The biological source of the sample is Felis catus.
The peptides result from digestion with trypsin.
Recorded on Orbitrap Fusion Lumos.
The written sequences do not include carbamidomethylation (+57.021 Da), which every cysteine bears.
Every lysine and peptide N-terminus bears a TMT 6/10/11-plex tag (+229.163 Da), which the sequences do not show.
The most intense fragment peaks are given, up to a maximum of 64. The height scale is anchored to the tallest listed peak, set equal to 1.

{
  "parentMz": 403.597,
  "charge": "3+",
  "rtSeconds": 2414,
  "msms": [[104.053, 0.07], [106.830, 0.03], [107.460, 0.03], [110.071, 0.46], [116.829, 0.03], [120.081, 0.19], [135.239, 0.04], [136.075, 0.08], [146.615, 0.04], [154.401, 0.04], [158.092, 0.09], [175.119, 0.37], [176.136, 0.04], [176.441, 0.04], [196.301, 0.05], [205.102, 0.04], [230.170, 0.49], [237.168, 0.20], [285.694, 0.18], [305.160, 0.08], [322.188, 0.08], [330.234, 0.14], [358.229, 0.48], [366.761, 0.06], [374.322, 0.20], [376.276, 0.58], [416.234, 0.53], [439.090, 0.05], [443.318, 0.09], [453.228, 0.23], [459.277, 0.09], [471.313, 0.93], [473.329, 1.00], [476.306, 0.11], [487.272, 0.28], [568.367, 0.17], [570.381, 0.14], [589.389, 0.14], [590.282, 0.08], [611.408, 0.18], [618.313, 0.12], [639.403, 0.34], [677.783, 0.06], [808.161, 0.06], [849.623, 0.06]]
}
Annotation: y(2) = 473.33, b(2) = 471.31, y(1) = 376.28, intact tag = 230.17, b(4) = 639.40, y(2)^2 = 237.17, y(3)^2 = 285.69, a(4) = 611.41, y(3) = 570.38, a(2) = 443.32
Top hit: IQAPPPK
How sure: 0.80
Lower-ranked matches: QIAPPPK [0.05]; something else [0.15]
Observed mass: 1207.769 Da